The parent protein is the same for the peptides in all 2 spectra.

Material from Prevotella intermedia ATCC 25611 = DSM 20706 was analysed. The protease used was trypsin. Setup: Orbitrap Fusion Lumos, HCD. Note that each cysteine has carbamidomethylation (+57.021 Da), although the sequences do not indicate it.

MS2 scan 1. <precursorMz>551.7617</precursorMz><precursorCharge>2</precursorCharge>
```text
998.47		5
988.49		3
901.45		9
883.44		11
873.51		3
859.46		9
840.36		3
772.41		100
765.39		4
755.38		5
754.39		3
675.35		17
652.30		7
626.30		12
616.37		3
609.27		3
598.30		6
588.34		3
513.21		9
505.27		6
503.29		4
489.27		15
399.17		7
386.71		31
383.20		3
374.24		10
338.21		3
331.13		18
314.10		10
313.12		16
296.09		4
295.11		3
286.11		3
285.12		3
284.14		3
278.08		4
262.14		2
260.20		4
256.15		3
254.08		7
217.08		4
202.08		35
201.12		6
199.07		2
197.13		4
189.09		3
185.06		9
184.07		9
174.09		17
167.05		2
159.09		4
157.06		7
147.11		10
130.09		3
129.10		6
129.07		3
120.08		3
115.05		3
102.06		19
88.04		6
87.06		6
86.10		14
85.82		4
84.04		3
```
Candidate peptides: {"NSEPWDNLK": "99%"}
Peak assignments: 147.11 y1+, 260.20 y2+, 374.24 y3+, 489.27 y4+, 675.35 y5+, 772.41 y6+, 386.71 y6++, 901.45 y7+, 988.49 y8+, 202.08 b2+, 331.13 b3+, 129.10 y1-H2O+, 130.09 y1-NH3+, 754.39 y6-H2O+, 755.38 y6-NH3+, 883.44 y7-H2O+, 184.07 b2-H2O+, 185.06 b2-NH3+, 313.12 b3-H2O+, 314.10 b3-NH3+, 87.06 a1+, 174.09 a2+, 189.09 internal SE-CO, 199.07 internal SE-H2O, 217.08 internal SE, 256.15 internal PW-CO, 284.14 internal PW, 399.17 internal PWD, 513.21 internal PWDN, 626.30 internal PWDNL, 84.04 immonium E-H2O, 86.10 immonium L/I, 88.04 immonium D, 102.06 immonium E, 159.09 immonium W

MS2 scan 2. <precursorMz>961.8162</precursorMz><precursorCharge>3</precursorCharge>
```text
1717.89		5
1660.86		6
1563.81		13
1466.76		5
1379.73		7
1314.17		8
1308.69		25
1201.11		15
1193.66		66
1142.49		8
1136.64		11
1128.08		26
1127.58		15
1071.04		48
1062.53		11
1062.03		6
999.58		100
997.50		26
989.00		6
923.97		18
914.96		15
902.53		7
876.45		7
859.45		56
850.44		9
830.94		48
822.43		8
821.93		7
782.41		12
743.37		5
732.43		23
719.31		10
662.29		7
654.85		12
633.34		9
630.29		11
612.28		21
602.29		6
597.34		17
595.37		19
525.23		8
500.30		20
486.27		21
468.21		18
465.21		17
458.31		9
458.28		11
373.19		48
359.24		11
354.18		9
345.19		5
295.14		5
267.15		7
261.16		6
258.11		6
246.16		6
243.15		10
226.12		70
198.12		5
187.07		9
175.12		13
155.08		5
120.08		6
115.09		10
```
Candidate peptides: {"EGAPQFIFFEGPPSAN(deam)GHPGIHHVLAR": "99%"}
Peak assignments: 175.12 y1+, 246.16 y2+, 359.24 y3+, 458.31 y4+, 595.37 y5+, 732.43 y6+, 902.53 y8+, 999.58 y9+, 500.30 y9++, 1136.64 y10+, 1193.66 y11+, 597.34 y11++, 1308.69 y12+, 654.85 y12++, 1379.73 y13+, 1466.76 y14+, 1563.81 y15+, 782.41 y15++, 1660.86 y16+, 830.94 y16++, 1717.89 y17+, 859.45 y17++, 923.97 y18++, 997.50 y19++, 1071.04 y20++, 1127.58 y21++, 1201.11 y22++, 187.07 b2+, 258.11 b3+, 630.29 b6+, 743.37 b7+, 821.93 y16-H2O++, 822.43 y16-NH3++, 850.44 y17-H2O++, 914.96 y18-H2O++, 989.00 y19-NH3++, 1062.03 y20-H2O++, 1062.53 y20-NH3++, 465.21 b5-H2O+, 612.28 b6-H2O+, 602.29 a6+, 155.08 internal GP, 198.12 internal PQ-CO, 226.12 internal PQ, 261.16 internal FI, 267.15 internal FF-CO, 295.14 internal FF, 354.18 internal GAPQ, 373.19 internal PQF, 468.21 internal PPSAN(deam), 486.27 internal PQFI, 525.23 internal PPSAN(deam)G, 633.34 internal PQFIF, 120.08 immonium F, 1128.08 y21++ M+1

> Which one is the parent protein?
Isoleucine--tRNA ligase (ileS, A0AAD1BKA8).

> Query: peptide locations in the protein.
EGAPQFIFFEGPPSANGHPGIHHVLAR (38-64), NSEPWDNLK (808-816).

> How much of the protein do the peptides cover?
Residue count: 36 covered of 1255 total (3%).